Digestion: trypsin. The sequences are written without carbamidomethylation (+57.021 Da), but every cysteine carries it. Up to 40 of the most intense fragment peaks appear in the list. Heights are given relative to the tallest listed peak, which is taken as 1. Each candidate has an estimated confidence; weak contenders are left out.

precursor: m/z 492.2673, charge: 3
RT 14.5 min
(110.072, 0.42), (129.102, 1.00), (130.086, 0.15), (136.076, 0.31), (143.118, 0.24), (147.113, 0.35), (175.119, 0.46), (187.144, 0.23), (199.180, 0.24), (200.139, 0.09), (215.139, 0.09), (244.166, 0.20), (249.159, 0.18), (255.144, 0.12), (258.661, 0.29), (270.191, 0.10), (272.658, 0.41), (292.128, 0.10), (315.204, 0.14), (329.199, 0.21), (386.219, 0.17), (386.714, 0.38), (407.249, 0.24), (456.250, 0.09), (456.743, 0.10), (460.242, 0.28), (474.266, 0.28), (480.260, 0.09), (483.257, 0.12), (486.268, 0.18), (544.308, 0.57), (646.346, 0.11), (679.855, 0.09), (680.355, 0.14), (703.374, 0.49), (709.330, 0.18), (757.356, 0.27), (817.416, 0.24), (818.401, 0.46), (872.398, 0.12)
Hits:
  LRHHLN(+0.98)GTATTPR: 75%
  IRHHLN(+0.98)GTATTPR: 25%
Mass alone cannot separate the I and L versions.
Precursor neutral mass: 1473.780 Da
Interpreted peaks, assuming the first: y1 175.119, y4 474.266, y6 646.346, y7 703.374, y8 818.401, b2 270.191, b3 407.249, b4 544.308, b4²⁺ 272.658, b5²⁺ 329.199, b6²⁺ 386.714, y2-NH3 255.144, y4-H2O 456.250, b8-H2O²⁺ 456.743, precursor-H2O³⁺ 486.268, immonium H 110.072